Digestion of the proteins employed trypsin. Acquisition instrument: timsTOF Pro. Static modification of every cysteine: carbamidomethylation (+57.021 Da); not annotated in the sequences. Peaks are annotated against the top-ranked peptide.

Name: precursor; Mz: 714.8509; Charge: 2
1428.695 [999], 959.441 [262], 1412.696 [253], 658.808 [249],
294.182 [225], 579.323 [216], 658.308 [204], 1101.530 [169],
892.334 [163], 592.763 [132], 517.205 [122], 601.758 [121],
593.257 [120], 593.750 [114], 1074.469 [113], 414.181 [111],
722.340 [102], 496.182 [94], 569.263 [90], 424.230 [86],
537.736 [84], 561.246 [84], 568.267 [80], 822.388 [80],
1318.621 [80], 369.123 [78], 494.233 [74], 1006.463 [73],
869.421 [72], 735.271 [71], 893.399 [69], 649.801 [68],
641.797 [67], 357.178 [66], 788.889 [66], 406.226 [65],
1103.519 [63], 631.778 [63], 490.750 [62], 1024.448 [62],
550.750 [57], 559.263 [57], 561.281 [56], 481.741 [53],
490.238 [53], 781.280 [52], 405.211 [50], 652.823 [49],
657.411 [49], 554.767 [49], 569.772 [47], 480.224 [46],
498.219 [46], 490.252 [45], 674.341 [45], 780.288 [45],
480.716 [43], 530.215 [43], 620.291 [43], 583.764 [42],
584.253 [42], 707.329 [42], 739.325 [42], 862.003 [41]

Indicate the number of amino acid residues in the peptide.
It contains 11 residues.

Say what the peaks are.
294.182 = y2, 357.178 = int. LQD, 405.211 = y3-H2O, 414.181 = int. FHE, 480.224 = y7++, 494.233 = int. LQDH, 496.182 = int. QDHD, 537.736 = y8++, 559.263 = b9-H2O++, 561.246 = int. FHEF, 568.267 = b9++, 592.763 = y9-H2O++, 593.257 = y9-NH3++, 601.758 = y9++, 641.797 = b10++, 649.801 = y10-NH3++, 658.308 = y10++, 658.808 = y10++ M+1, 722.340 = b6, 822.388 = y6, 869.421 = b7, 959.441 = y7, 1006.463 = b8, 1074.469 = y8, 1428.695 = parent

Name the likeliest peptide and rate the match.
#1 ILQDHDFHEFK (99%)